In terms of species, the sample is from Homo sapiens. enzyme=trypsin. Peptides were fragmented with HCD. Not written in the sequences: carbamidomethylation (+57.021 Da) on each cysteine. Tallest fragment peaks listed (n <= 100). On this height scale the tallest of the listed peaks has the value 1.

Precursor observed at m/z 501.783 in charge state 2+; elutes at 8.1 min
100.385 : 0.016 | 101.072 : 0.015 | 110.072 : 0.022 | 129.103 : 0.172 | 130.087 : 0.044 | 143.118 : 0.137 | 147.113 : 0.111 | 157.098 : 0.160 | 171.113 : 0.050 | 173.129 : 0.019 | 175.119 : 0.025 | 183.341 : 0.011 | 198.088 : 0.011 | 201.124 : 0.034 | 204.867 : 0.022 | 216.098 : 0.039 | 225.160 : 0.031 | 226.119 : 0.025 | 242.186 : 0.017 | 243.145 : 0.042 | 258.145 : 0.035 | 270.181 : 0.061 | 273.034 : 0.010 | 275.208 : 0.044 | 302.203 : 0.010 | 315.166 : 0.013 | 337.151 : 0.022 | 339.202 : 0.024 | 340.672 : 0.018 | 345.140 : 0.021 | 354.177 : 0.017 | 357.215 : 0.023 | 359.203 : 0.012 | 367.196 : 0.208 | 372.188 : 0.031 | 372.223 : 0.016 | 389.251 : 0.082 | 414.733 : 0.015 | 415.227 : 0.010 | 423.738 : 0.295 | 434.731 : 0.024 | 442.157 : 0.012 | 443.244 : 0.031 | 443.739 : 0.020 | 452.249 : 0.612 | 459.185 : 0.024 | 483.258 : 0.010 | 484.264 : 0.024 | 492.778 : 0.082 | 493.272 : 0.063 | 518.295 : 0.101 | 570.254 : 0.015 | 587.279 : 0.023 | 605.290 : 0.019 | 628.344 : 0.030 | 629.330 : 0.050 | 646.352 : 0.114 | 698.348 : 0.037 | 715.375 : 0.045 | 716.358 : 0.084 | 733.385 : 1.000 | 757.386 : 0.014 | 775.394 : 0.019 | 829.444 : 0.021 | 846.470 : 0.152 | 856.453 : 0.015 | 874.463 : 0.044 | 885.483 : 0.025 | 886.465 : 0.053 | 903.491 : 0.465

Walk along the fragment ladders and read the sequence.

The precursor at m/z 501.783 with charge 2+ has a neutral mass of 1001.551 Da.

y series from the C-terminal end, starting value H2O + H+ (19.018):
y1 147.113: +128.095 = K
y2 275.208: +128.095 = K
y3 389.251: +114.043 = N
y4 518.295: +129.044 = E
y5 646.352: +128.057 = Q
y6 733.385: +87.033 = S
y7 846.470: +113.085 = L/I
y8 903.491: +57.021 = G
The gap from the last y ion to the whole peptide (MH+) is 99.07, which corresponds to V

b ions, from the N-terminus, starting at a proton (1.007):
b(n) 157.098: +156.091 = a gap, perhaps R, or G + V
b(n) 270.181: +113.083 = L/I
b(n) 357.215: +87.034 = S
b(n) 856.453: +499.238 = an open gap
Final b -> MH+ less water: 128.10 = K

Result: VGISQENKK, 1001.551 Da (calculated). Note that the steps do not separate L from I.

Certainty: very high
Peak assignments:
Q immonium 101.072
a2 129.103
y1-NH3 130.087
int GI-CO 143.118
y1 147.113
b2 157.098
int GI 171.113
int IS-CO 173.129
int SQ-H2O 198.088
int IS 201.124
int SQ 216.098
a3 242.186
int NK 243.145
int GIS 258.145
b3 270.181
y2 275.208
y5-NH3^2 315.166
b4-H2O 339.202
int SQE 345.140
int ENK-H2O 354.177
b4 357.215
y6^2 367.196
int ENK 372.188
y3-NH3 372.223
y3 389.251
y7-H2O^2 414.733
y7-NH3^2 415.227
y7^2 423.738
y8-H2O^2 443.244
y8-NH3^2 443.739
y8^2 452.249
int SQEN 459.185
precursor-H2O^2 492.778
precursor-NH3^2 493.272
y4 518.295
y5-H2O 628.344
y5-NH3 629.330
y5 646.352
y6-H2O 715.375
y6-NH3 716.358
y6 733.385
y7-NH3 829.444
y7 846.470
b8 856.453
y8-H2O 885.483
y8-NH3 886.465
y8 903.491